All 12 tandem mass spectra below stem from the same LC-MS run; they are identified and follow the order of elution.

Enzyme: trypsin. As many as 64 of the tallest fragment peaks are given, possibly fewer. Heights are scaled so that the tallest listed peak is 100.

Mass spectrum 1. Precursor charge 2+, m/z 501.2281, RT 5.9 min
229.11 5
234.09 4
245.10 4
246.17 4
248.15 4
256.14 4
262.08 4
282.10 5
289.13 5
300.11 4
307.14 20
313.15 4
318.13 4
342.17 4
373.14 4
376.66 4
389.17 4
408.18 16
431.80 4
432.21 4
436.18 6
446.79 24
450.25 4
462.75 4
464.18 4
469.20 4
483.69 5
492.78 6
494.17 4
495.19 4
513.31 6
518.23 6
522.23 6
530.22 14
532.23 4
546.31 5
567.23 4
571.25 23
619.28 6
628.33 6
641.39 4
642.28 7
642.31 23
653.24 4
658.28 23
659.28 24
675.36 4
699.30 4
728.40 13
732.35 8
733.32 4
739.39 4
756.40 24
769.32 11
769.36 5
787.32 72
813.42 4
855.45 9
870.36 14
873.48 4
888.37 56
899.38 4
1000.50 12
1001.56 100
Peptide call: LTESYTC(+57.02)K 99%
Theoretical neutral mass: 1000.4535 Da | Explained intensity: 36% | Bond coverage: 6 of 7
Peak identities: y2-H2O = 289.13 | y2 = 307.14 | int TES = 318.13 | y3 = 408.18 | y7-NH3++ = 436.18 | y4 = 571.25 | y5 = 658.28 | y6-H2O = 769.32 | y6 = 787.32 | y7-H2O = 870.36 | y7 = 888.37

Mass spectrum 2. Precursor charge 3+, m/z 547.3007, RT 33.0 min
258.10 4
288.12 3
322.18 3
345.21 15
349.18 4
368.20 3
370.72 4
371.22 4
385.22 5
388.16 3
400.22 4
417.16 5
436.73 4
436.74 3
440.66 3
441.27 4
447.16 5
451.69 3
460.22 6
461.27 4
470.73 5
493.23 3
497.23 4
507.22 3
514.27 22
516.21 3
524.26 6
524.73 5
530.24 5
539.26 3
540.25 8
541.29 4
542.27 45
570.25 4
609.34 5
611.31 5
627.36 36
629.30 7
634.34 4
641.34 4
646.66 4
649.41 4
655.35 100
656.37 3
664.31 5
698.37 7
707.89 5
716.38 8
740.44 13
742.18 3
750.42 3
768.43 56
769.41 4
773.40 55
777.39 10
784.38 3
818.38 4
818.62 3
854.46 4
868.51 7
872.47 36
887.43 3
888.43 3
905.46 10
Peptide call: GGRPSSIIVGEELTPK 90%
Theoretical neutral mass: 1638.8941 Da | Explained intensity: 66% | Bond coverage: 6 of 15
Peak identities: y3 = 345.21 | y8++ = 436.74 | y4-NH3 = 441.27 | a6 = 514.27 | b6-H2O = 524.26 | b6 = 542.27 | a7 = 627.36 | b7 = 655.35 | y6-H2O = 698.37 | y6 = 716.38 | a8 = 740.44 | b8-H2O = 750.42 | b8 = 768.43 | y7 = 773.40 | y8-H2O = 854.46 | y8 = 872.47

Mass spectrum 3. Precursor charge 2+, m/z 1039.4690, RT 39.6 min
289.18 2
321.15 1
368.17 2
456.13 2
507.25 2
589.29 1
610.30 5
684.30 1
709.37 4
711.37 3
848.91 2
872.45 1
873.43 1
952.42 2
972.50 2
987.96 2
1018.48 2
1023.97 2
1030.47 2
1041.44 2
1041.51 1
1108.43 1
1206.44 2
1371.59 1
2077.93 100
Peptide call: MHVELVYVNC(+57.02)DENADAAK 90%
Theoretical neutral mass: 2076.9245 Da | Explained intensity: 80% | Bond coverage: 6 of 17
Peak identities: y3 = 289.18 | b3 = 368.17 | y6 = 589.29 | b5 = 610.30 | b6 = 709.37 | b7 = 872.45 | parent-H2O++ = 1030.47 | parent = 2077.93

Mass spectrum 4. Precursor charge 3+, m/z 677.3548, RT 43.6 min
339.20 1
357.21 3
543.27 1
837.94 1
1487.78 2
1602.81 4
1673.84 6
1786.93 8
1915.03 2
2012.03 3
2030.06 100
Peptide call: DKLADLQANGRDPFQITK 90%
Theoretical neutral mass: 2029.0593 Da | Explained intensity: 97% | Bond coverage: 5 of 17
Peak identities: b3-H2O = 339.20 | b3 = 357.21 | b5 = 543.27 | y13 = 1487.78 | y14 = 1602.81 | y15 = 1673.84 | y16 = 1786.93 | y17 = 1915.03 | parent = 2030.06

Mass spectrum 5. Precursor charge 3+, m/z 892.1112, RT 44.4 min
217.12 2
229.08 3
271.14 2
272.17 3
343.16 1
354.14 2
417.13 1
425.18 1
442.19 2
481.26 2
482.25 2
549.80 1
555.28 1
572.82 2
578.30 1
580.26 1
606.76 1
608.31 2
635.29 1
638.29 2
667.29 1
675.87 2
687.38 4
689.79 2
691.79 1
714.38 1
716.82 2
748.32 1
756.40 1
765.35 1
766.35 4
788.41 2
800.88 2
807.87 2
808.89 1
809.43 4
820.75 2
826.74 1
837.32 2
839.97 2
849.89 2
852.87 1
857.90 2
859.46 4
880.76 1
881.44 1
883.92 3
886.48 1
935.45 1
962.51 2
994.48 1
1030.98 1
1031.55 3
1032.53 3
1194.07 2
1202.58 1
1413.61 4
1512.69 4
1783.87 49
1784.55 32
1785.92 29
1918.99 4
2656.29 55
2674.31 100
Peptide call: QANGAALMHYGDTTVLATATASKEPR 90%
Theoretical neutral mass: 2673.3181 Da | Explained intensity: 37% | Bond coverage: 8 of 25
Peak identities: y2 = 272.17 | b4-NH3 = 354.14 | b5-NH3 = 425.18 | y11++ = 572.82 | b12-NH3++ = 606.76 | b7-H2O = 608.31 | y6 = 687.38 | y14-H2O++ = 714.38 | y7 = 788.41 | y16++ = 809.43 | b17++ = 857.90 | y8 = 859.46 | b19-NH3++ = 935.45 | b20++ = 994.48 | y10 = 1031.55 | b14-H2O = 1413.61 | b15-H2O = 1512.69 | parent = 2674.31

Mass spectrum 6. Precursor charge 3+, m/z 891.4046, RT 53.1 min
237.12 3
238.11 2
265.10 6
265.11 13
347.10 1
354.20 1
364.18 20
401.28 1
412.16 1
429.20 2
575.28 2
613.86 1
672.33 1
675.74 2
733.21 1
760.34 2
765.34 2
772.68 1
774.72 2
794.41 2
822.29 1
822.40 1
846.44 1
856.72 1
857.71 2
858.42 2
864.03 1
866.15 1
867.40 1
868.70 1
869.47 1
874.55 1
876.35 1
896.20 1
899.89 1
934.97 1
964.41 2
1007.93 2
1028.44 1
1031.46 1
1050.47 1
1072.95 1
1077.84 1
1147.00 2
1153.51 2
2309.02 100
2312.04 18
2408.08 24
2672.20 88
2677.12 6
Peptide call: TYVPNGLEEDSDKAC(+57.02)ADYNEIIR 90%
Theoretical neutral mass: 2671.2072 Da | Explained intensity: 77% | Bond coverage: 7 of 22
Peak identities: b2 = 265.11 | int C(+57.02)AD = 347.10 | b3 = 364.18 | y3 = 401.28 | int GLEE = 429.20 | b5 = 575.28 | b14++ = 760.34 | y15++ = 899.89 | y16++ = 964.41 | y9 = 1153.51 | y20 = 2309.02 | y21 = 2408.08 | parent = 2672.20

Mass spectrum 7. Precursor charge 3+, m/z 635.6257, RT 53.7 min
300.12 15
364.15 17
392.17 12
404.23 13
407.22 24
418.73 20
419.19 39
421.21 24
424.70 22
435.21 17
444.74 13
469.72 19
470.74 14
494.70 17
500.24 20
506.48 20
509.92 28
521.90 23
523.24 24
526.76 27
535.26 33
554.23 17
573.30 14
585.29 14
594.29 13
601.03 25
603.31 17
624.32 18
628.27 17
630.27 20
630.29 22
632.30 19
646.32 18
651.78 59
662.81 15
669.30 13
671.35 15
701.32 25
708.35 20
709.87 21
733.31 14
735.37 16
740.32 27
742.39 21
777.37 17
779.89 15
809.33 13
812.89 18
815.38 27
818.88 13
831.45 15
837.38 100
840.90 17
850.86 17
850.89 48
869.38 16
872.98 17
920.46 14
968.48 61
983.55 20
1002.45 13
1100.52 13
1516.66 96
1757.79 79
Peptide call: FGALDVEEPWDDEARR 90%
Theoretical neutral mass: 1903.8701 Da | Explained intensity: 24% | Bond coverage: 7 of 15
Peak identities: b6 = 603.31 | y5 = 646.32 | y10++ = 651.78 | y11++ = 701.32 | y13++ = 815.38 | y14++ = 850.89 | y12 = 1516.66 | y15 = 1757.79

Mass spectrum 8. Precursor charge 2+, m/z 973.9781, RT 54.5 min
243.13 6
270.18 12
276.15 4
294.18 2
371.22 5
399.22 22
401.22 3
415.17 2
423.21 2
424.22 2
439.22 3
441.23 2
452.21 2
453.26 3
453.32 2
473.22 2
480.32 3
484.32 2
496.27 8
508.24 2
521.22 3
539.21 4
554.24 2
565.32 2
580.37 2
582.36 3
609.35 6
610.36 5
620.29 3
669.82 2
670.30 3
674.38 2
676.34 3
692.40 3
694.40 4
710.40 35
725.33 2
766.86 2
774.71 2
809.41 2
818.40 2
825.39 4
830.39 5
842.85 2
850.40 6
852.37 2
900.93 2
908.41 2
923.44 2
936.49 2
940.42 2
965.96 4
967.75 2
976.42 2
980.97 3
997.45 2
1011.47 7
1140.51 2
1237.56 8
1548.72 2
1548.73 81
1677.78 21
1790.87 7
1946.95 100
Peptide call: GVIEPITPEADGTLDYEK 99%
Theoretical neutral mass: 1945.9521 Da | Explained intensity: 75% | Bond coverage: 13 of 17
Peak identities: b3 = 270.18 | y2 = 276.15 | b4 = 399.22 | y3 = 439.22 | b5 = 496.27 | y4 = 554.24 | b6 = 609.35 | y12++ = 669.82 | b7-H2O = 692.40 | b7 = 710.40 | y7 = 825.39 | y15-H2O++ = 830.39 | b9 = 936.49 | y8 = 940.42 | y9 = 1011.47 | y10 = 1140.51 | y11 = 1237.56 | y14 = 1548.73 | y15 = 1677.78 | y16 = 1790.87 | parent = 1946.95

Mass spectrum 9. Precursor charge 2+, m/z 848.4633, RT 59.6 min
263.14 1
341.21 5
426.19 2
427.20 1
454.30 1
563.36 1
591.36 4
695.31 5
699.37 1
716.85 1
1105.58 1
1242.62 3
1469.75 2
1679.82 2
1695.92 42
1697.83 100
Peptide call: IINIHPSLIPSFC(+57.02)GK 90%
Theoretical neutral mass: 1694.9178 Da | Explained intensity: 37% | Bond coverage: 5 of 14
Peak identities: b3 = 341.21 | b4 = 454.30 | a5 = 563.36 | b5 = 591.36 | y6 = 695.31 | y10 = 1105.58 | y11 = 1242.62 | y13 = 1469.75 | parent = 1695.92

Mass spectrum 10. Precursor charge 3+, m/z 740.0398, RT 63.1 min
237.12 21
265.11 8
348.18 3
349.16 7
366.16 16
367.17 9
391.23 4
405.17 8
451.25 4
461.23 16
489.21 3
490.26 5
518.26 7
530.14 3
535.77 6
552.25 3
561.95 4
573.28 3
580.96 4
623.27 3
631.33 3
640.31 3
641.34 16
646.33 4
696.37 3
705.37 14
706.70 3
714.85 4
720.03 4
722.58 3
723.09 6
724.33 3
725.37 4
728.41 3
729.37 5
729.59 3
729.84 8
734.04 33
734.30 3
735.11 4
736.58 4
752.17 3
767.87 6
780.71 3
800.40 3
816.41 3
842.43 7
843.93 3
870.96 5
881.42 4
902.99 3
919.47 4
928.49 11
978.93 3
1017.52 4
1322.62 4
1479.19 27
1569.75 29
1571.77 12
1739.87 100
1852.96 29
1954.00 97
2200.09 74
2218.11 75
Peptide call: TYTIGIC(+57.02)QLVQHDALDAATK 90%
Theoretical neutral mass: 2217.1100 Da | Explained intensity: 60% | Bond coverage: 6 of 19
Peak identities: a2 = 237.12 | b2 = 265.11 | b3 = 366.16 | b4-H2O = 461.23 | b5-H2O = 518.26 | b6-H2O = 631.33 | y12++ = 641.34 | y13-H2O++ = 696.37 | y13++ = 705.37 | parent-H2O+++ = 734.04 | y14 = 1569.75 | y16 = 1739.87 | y17 = 1852.96 | y18 = 1954.00 | parent = 2218.11

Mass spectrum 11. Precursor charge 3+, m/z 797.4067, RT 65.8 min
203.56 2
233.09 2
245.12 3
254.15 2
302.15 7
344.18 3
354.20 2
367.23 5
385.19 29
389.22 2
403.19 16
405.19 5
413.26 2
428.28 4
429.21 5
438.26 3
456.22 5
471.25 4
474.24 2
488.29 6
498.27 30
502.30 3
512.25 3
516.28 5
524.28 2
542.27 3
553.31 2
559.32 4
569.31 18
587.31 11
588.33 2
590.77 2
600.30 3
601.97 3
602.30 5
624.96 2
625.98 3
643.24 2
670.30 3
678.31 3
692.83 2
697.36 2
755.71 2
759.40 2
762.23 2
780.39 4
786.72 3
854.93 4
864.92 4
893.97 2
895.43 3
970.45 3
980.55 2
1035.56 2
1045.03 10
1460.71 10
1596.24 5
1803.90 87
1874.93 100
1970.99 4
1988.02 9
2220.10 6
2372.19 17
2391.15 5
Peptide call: GLMTIAPFVANPEENREVFQK 90%
Theoretical neutral mass: 2389.2100 Da | Explained intensity: 69% | Bond coverage: 7 of 20
Peak identities: b3 = 302.15 | b4-H2O = 385.19 | b4 = 403.19 | a5 = 488.29 | b5-H2O = 498.27 | b5 = 516.28 | b6-H2O = 569.31 | b6 = 587.31 | y13++ = 780.39 | y18++ = 1045.03 | y12 = 1460.71 | y15 = 1803.90 | y16 = 1874.93 | y17-NH3 = 1970.99 | y17 = 1988.02 | y19 = 2220.10

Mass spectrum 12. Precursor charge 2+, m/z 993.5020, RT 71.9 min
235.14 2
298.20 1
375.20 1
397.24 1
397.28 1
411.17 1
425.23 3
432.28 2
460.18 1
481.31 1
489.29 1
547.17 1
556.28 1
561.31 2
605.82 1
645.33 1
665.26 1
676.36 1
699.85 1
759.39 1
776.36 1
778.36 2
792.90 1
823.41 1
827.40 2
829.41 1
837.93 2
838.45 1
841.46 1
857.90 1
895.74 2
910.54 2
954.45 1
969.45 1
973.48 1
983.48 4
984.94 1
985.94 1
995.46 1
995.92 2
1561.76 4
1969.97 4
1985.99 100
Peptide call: (-17.03)-QSLIYGMGDQHLDIVVSK 90%
Theoretical neutral mass: 1984.9928 Da | Explained intensity: 73% | Bond coverage: 8 of 17
Peak identities: b4 = 425.23 | y4 = 432.28 | y11++ = 605.82 | b6 = 645.33 | y13++ = 699.85 | b7 = 776.36 | b15++ = 827.40 | y15-NH3++ = 829.41 | y15++ = 837.93 | y8 = 910.54 | y14 = 1561.76 | parent = 1985.99